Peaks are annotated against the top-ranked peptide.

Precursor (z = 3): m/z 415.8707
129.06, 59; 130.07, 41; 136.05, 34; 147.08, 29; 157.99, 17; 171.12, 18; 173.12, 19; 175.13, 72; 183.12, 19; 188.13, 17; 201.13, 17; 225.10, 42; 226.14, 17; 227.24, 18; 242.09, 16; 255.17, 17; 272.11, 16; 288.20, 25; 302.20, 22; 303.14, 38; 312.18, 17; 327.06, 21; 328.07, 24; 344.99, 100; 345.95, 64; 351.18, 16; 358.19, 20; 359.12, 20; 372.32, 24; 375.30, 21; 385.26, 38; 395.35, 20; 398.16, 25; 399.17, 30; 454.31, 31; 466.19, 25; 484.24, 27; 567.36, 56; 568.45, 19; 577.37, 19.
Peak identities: 175.13 (y1); 225.10 (b2); 288.20 (y2); 312.18 (b3); 385.26 (y3); 454.31 (y4-H3PO4); 466.19 (b5-H2O); 484.24 (b5)
Putative IDs:
- SHSTAPLS[Phospho]PLR, probability 0.98
PTMs: phosphorylation on S8; Elemental formula: C50H85N16O19P; Mass error: -0.9 ppm; Matched intensity: 24%; Bond coverage: 6 of 10; Protein match: Rap guanine nucleotide exchange factor 3 (Rapgef3, Q8VCC8); Position in protein: 852-862; Organism: Mus musculus; Measured neutral mass: 1244.590 Da

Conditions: Sample organism: Mus musculus. Mass spectrometer used: Orbitrap Fusion Lumos. Fragment m/z values are accurate only to about 0.5.